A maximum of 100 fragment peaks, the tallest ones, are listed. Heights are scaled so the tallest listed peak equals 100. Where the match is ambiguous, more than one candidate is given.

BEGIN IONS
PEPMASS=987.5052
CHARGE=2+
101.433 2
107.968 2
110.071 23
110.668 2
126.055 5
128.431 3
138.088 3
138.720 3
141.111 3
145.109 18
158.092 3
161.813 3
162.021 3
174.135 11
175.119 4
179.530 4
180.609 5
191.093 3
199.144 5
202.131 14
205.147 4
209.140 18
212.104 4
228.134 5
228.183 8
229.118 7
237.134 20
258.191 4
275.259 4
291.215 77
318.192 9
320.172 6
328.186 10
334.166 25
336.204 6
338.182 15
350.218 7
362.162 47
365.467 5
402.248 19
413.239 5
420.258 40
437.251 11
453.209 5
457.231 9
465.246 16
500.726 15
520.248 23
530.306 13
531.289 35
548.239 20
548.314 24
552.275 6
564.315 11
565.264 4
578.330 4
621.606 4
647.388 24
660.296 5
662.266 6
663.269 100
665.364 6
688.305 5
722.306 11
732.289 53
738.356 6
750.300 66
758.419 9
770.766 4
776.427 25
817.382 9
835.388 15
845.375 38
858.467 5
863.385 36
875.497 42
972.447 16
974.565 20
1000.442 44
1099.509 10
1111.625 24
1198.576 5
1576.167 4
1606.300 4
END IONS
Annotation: 291.22 -> y1 +K(+144.10), 420.26 -> y2 +E, 548.31 -> y3 +Q, 647.39 -> y4 +V, 776.43 -> y5 +E, 875.50 -> y6 +V, 974.57 -> y7 +V, 1111.63 -> y8 +H, 202.13 -> b1 +(+144.10)-G, 362.16 -> b2 +C(+57.02), 548.24 -> b3 +W, 663.27 -> b4 +D, 750.30 -> b5 +S, 863.39 -> b6 +I, 1000.44 -> b7 +H, 500.73 -> b7^2, 1099.51 -> b8 +V, 1198.58 -> b9 +V, 402.25 -> y2-H2O, 530.31 -> y3-H2O, 531.29 -> y3-NH3, 758.42 -> y5-H2O, 858.47 -> y6-NH3, 732.29 -> b5-H2O, 845.38 -> b6-H2O, 174.14 -> a1, 334.17 -> a2, 520.25 -> a3, 722.31 -> a5, 835.39 -> a6, 972.45 -> a7, 199.14 -> internal VV, 209.14 -> internal HV-CO, 228.13 -> internal VQ, 229.12 -> internal VE, 237.13 -> internal HV, 320.17 -> internal SIH-H2O, 328.19 -> internal VVE, 336.20 -> internal HVV, 338.18 -> internal SIH, 350.22 -> internal IHV, 437.25 -> internal SIHV, 453.21 -> internal DSIH, 465.25 -> internal HVVE, 110.07 -> H immonium, 145.11 -> tag ion
Peptide matches:
1. (+144.10)-GC(+57.02)WDSIHVVEVQEK(+144.10)	99%
Calculated monoisotopic mass: 1972.9920 Da
Precursor error: +1.9 ppm
Share of listed intensity explained: 86%
Bond coverage: 13 of 13
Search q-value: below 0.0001
Species: Mus musculus
Observed mass: 1972.996 Da

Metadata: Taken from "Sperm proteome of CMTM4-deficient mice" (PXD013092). Sample from Mus musculus. Sample details: material: sperm; itraq mix: Cmtm4 knockout and wild type. Peptides were produced with trypsin as the protease. The peptides were measured on Q Exactive.